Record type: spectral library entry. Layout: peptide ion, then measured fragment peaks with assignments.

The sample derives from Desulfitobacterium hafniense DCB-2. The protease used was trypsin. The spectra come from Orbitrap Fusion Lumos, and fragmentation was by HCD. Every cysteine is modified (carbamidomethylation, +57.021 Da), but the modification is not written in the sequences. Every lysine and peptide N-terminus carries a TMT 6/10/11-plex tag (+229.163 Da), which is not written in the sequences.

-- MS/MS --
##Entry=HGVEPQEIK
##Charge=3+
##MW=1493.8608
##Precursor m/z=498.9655
#m/z, rel. int. [%], ion
466.811, 100, 
230.172, 72, cleaved tag
317.205, 67, 
466.310, 58, 
376.279, 38, y1
384.248, 37, 
465.809, 33, 
352.258, 30, 
477.963, 19, 
110.072, 19, imm(H)
652.366, 17, b4
287.194, 16, 
774.485, 16, 
414.258, 15, 
489.364, 14, y2
289.210, 14, 
424.254, 14, b2
618.407, 13, y3
178.253, 12, 
183.151, 12, 
477.295, 11, 
176.161, 11, 
173.151, 11, 
523.323, 11, b3
156.078, 10, 
248.168, 10, 
657.382, 9, 
773.483, 9, 
299.194, 8, 
637.876, 8, 
433.301, 7, 
729.439, 7, y4-NH3
486.829, 7, 
444.284, 6, 
367.232, 6, b1
226.120, 6, 
495.329, 6, a3
636.874, 6, 
443.783, 6, 
175.120, 6, 
Confidence: firm, 99%

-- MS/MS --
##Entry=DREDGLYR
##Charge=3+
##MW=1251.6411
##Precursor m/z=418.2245
#m/z, rel. int. [%], ion
175.120, 100, y1
136.077, 95, imm(Y)
508.292, 80, y4
373.191, 53, b4++
338.185, 50, y2
178.250, 47, 
321.158, 42, y2-NH3
401.702, 36, b5++
230.172, 34, cleaved tag
623.319, 31, y5
362.227, 30, 
484.276, 30, b2-NH3
444.247, 28, 
158.094, 27, y1-NH3
178.257, 26, 
337.199, 26, 
345.200, 23, b1
116.071, 21, 
102.056, 19, imm(E)
752.364, 18, y6
317.205, 17, a1
548.269, 17, 
260.160, 17, 
112.088, 17, imm(R-NH3)
206.094, 16, 
251.155, 16, b2++
785.369, 15, b5-NH3
454.736, 15, y7++
115.088, 14, 
301.679, 13, 
458.245, 13, b6++
276.169, 13, 
324.189, 11, 
613.321, 11, b3-NH3
401.181, 11, int(RED)
560.338, 11, 
456.281, 11, 
315.677, 11, b3++
110.072, 10, 
221.139, 10, 
Confidence: firm, 99%

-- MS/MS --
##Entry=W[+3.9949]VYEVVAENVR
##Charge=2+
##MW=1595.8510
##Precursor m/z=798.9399
#m/z, rel. int. [%], ion
420.248, 100, b1
811.426, 91, b4
1078.562, 74, y9
247.199, 74, 
910.496, 73, b5
1177.631, 56, y10
1439.743, 56, 
1438.743, 51, 
1442.751, 44, 
519.318, 41, b2
175.120, 41, y1
230.172, 41, cleaved tag
1441.753, 40, 
1350.679, 39, 
786.453, 35, y7
1009.565, 30, b6
388.234, 30, y3
915.497, 25, y8
392.185, 24, int(VYE)
682.383, 23, b3
1367.706, 23, 
491.323, 19, a2
293.116, 17, int(YE)
1080.602, 16, b7
687.384, 16, y6
371.207, 15, y3-NH3
588.315, 12, y5
783.431, 12, a4
1209.646, 11, b8
491.255, 11, int(VYEV)
174.056, 11, 
274.190, 10, y2
158.094, 9, y1-NH3
882.500, 9, a5
257.163, 8, y2-NH3
186.125, 8, 
455.751, 8, 
136.077, 8, imm(Y)
1421.719, 7, 
315.133, 7, int(AEN)
Confidence: good, 90%

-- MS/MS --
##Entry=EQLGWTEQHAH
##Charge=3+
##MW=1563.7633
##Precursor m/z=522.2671
#m/z, rel. int. [%], ion
487.277, 100, b2
159.093, 96, imm(W)
657.384, 81, b4
294.184, 67, 
110.072, 62, imm(H)
670.440, 56, 
428.311, 40, 
230.172, 38, cleaved tag
541.396, 38, 
538.278, 37, 
156.078, 37, y1
600.361, 30, b3
359.217, 29, b1
601.346, 23, 
652.321, 21, 
227.116, 21, y2
209.105, 21, y2-H2O
722.327, 18, y6
120.082, 18, 
147.114, 18, 
459.281, 17, a2
376.244, 17, 
409.212, 17, 
329.242, 16, 
463.312, 16, 
832.412, 16, 
572.367, 15, a3
364.176, 15, y3
698.417, 15, 
697.414, 14, 
376.280, 14, 
815.467, 12, 
229.120, 12, 
567.257, 12, 
496.219, 11, int(TEQH)
175.121, 11, 
132.082, 10, 
472.302, 10, 
249.101, 9, 
377.160, 9, 
Confidence: firm, 99%

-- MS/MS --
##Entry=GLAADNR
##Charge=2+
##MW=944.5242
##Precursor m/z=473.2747
#m/z, rel. int. [%], ion
289.164, 100, y2
657.383, 53, b5
272.138, 31, y2-NH3
471.317, 26, b3
175.120, 23, y1
230.172, 21, cleaved tag
788.411, 18, 
400.279, 18, b2
542.355, 16, b4
787.411, 15, 
287.194, 13, b1
791.419, 11, 
372.284, 11, a2
790.422, 10, 
255.111, 9, 
158.094, 8, y1-NH3
411.723, 7, 
376.279, 6, 
110.072, 6, 
585.397, 6, 
716.374, 6, 
178.251, 5, 
443.322, 5, a3
238.084, 5, 
770.385, 5, 
112.088, 4, imm(R-NH3)
551.307, 4, 
464.760, 4, parent-NH3++
546.268, 4, y5
429.270, 3, 
771.426, 3, b6
514.360, 3, a4
157.073, 3, 
116.072, 3, 
259.199, 3, a1
212.105, 3, 
559.382, 3, 
370.139, 3, 
115.088, 3, 
301.210, 3, 
Confidence: firm, 99%